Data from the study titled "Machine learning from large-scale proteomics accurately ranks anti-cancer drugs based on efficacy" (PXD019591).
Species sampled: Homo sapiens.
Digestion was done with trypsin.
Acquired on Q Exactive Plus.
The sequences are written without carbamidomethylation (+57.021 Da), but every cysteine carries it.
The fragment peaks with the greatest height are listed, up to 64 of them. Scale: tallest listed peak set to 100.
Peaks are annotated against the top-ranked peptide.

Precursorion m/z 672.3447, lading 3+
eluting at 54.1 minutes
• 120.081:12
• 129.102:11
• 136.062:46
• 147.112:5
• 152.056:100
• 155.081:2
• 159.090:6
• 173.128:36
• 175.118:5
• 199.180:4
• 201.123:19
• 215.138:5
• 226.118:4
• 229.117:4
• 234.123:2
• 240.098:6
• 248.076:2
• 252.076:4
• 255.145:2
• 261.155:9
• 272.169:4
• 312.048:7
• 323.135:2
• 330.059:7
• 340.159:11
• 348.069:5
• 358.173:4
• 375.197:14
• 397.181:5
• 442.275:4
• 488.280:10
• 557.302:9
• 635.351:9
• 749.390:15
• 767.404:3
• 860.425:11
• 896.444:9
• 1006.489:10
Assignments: y1 +K = 147.112, y2 +N = 261.155, y3 +N = 375.197, y4 +L = 488.280, y5 +F = 635.351, y6 +N = 749.390, y8 +EQ = 1006.489, b2 +SL = 201.123, b9 = 767.404, b10 +E = 896.444, y1-H2O = 129.102, y3-NH3 = 358.173, y7-NH3 = 860.425, a2 = 173.128, AGP internal = 226.118, PGGQ internal = 340.159, imm. F = 120.081
Peptide call: SLAGPGGQVEIEQNFLNNK
Assignment confidence: confident
Competing matches: none
Elemental formula: C87H139N25O30 | Theoretical neutral mass: 2014.0120 Da | Mass error: +0.1 ppm | Matched intensity: 45% | Bond coverage: 10 of 18 | Species: Homo sapiens | Termini: one end was not made by the enzyme | Order taken from the database: S1-L2, A3-V9, E12-Q13